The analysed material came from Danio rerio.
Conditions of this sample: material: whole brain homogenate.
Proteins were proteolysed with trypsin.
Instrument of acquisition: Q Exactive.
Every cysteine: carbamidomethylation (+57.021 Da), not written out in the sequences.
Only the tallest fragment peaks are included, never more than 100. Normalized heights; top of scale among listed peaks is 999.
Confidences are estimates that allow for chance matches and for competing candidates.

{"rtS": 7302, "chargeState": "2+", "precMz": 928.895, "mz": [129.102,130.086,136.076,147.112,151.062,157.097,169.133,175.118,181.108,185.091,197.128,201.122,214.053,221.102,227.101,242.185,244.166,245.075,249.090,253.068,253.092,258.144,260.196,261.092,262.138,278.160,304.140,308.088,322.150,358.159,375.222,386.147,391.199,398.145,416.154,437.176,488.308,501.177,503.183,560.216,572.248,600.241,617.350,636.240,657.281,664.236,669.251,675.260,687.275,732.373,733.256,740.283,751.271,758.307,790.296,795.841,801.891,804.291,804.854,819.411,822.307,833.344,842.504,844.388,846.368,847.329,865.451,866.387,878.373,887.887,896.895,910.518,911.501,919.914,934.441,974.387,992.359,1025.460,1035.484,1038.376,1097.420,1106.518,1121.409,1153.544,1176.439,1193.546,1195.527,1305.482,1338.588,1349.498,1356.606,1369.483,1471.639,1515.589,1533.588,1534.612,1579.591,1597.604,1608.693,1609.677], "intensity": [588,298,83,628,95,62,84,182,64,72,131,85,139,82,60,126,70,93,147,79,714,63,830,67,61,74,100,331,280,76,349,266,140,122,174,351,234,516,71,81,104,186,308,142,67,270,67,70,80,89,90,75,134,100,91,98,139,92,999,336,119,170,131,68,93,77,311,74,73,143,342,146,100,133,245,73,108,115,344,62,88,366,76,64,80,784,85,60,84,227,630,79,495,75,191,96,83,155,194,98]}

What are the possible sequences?
TM[Oxidation]HDYSATDSDELDLK (0.99)

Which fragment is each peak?
129.102 is y1-H2O | 130.086 is y1-NH3 | 136.076 is Imm-Y | 147.112 is y1 | 185.091 is b2-CH4SO | 242.185 is y2-H2O | 245.075 is DE internal | 249.090 is b2 | 253.092 is HD internal | 260.196 is y2 | 322.150 is b3-CH4SO | 358.159 is a3 | 375.222 is y3 | 386.147 is b3 | 416.154 is HDY internal | 437.176 is b4-CH4SO | 488.308 is y4 | 501.177 is b4 | 600.241 is b5-CH4SO | 617.350 is y5 | 636.240 is a5 | 664.236 is b5 | 687.275 is b6-CH4SO | 732.373 is y6 | 733.256 is b6-H2O | 751.271 is b6 | 758.307 is b7-CH4SO | 790.296 is b14-H2O^2+ | 795.841 is y14-H2O^2+ | 804.291 is b7-H2O | 804.854 is y14^2+ | 819.411 is y7 | 822.307 is b7 | 846.368 is y15-CH4SO^2+ | 878.373 is y15^2+ | 896.895 is p-CH4SO^2+ | 934.441 is y8 | 974.387 is b9-CH4SO | 1035.484 is y9 | 1038.376 is b9 | 1106.518 is y10 | 1176.439 is b11-CH4SO | 1193.546 is y11 | 1305.482 is b12-CH4SO | 1338.588 is y12-H2O | 1356.606 is y12 | 1369.483 is b12 | 1471.639 is y13 | 1533.588 is b14-CH4SO | 1579.591 is b14-H2O | 1597.604 is b14 | 1608.693 is y14

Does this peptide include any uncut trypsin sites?
None were missed.